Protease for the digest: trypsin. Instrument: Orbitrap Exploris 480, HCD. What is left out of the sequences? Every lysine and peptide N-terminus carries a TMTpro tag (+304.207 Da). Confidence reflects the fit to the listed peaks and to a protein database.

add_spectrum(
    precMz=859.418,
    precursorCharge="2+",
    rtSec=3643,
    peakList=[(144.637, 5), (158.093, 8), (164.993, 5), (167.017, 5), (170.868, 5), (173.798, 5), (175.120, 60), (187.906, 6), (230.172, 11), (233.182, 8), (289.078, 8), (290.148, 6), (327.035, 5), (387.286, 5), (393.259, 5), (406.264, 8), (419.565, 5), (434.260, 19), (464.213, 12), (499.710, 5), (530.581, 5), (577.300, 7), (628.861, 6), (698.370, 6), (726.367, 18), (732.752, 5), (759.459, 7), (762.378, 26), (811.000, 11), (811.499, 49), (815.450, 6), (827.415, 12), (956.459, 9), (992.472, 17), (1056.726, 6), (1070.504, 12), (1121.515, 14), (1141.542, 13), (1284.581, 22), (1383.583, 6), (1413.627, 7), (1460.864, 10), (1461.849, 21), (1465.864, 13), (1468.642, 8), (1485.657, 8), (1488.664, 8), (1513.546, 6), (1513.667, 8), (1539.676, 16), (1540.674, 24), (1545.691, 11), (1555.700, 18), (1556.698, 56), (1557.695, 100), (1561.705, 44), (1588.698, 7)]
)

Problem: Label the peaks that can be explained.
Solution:
175.12,y1
290.15,y2
464.21,y4
577.30,y5
762.38,y7
992.47,y9
1121.52,y10
1284.58,y11
434.26,b1
726.37,b3
827.42,b4
956.46,b5
1070.50,b6
1141.54,b7
158.09,y1-NH3
406.26,a1
698.37,a3

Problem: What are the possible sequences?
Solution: EYETENAISSDR (prob. 0.99)

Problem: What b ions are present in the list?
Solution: b1, b3, b4, b5, b6 and b7.

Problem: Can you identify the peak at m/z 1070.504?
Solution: Assignment for m/z 1070.504: b6, i.e. the first 6 residues (EYETEN), charge 1+.

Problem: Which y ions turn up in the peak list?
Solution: y1, y2, y4, y5, y7, y9, y10 and y11.